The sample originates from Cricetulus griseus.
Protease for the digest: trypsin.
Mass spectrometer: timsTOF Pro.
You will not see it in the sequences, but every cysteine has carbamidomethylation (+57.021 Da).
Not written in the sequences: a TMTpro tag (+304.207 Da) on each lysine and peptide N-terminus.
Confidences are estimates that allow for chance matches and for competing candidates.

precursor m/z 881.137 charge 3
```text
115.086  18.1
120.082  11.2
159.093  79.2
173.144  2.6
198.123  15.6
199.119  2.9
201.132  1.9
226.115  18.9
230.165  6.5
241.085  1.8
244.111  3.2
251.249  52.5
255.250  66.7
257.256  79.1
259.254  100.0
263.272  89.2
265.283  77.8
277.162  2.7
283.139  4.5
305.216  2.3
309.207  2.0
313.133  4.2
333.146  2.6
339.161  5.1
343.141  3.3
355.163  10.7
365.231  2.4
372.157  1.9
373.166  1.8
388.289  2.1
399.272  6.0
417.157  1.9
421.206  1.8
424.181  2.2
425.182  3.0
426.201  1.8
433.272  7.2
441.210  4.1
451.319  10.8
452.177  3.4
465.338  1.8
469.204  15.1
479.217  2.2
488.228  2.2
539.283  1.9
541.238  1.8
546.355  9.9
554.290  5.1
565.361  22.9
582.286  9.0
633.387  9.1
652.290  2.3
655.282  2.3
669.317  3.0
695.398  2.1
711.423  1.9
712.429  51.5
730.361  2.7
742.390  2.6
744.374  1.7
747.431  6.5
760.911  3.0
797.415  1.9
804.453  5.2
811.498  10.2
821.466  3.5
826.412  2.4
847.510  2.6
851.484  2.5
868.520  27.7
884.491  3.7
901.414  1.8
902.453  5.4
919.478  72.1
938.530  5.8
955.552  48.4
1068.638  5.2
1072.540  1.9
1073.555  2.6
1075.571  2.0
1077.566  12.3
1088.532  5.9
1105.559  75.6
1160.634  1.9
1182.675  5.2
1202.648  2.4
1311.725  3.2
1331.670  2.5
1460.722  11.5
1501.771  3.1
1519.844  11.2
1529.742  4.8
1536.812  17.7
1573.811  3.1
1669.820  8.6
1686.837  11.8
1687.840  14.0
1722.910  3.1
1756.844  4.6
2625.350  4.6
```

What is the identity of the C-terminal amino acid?
K, lysine.

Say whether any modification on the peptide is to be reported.
None to report.

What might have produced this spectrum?
#1 QLSNGDWPQENISGVFNK 99%

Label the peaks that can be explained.
y1 451.32 | y2 565.36 | y3 712.43 | y4 811.50 | y5 868.52 | y6 955.55 | y7 1068.64 | y8 1182.68 | y9 1311.73 | y12 1722.91 | b1 433.27 | b2 546.36 | b3 633.39 | b4 747.43 | b5 804.45 | b6 919.48 | b7 1105.56 | b12 1686.84 | y3-NH3 695.40 | y6-NH3 938.53 | b6-NH3 902.45 | b7-NH3 1088.53 | b12-NH3 1669.82 | b13-NH3 1756.84 | a7 1077.57 | internal PQE 355.16 | internal PQEN 469.20 | internal WPQE 541.24 | internal PQENI 582.29 | internal PQENIS 669.32 | imm. F 120.08 | imm. W 159.09 | intact tag 305.22 | b12 isotope 1687.84